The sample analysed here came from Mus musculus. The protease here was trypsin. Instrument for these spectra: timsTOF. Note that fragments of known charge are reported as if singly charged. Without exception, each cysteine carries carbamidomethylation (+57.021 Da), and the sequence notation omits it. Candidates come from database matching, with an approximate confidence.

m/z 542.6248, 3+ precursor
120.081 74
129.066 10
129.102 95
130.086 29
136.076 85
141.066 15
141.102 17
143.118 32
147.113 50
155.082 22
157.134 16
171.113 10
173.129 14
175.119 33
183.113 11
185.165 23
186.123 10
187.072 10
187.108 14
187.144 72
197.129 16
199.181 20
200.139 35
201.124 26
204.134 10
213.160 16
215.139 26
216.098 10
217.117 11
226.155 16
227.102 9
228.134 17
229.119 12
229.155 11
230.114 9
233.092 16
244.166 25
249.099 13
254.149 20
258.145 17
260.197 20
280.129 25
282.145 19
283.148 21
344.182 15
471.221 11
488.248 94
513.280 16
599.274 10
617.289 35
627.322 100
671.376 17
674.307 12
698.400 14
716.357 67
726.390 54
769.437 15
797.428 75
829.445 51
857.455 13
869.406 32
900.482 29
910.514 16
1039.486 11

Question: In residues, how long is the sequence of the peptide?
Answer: The peptide has 15 residues.

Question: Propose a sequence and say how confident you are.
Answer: RVGAENVAIVEPSER (confidence 0.99)

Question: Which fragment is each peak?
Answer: b2-NH3^2 120.081 | y1 175.119 | VGA internal 228.134 | y4-NH3 471.221 | y4 488.248 | b5 513.280 | y5-H2O 599.274 | y5 617.289 | b6 627.322 | a7 698.400 | y6 716.357 | b7 726.390 | a8 769.437 | b8 797.428 | y7 829.445 | y8 900.482 | b9 910.514

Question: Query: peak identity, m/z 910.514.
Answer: The ion at m/z 910.514 is b9, corresponding to the first 9 residues (RVGAENVAI), charge 1+.

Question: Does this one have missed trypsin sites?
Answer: The missed-cleavage count is 1, with no cut after R1.

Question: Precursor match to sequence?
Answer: Theory gives m/z 542.6250; the error is then -0.4 ppm.

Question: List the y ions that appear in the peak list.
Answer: y1, y4, y5, y6, y7 and y8.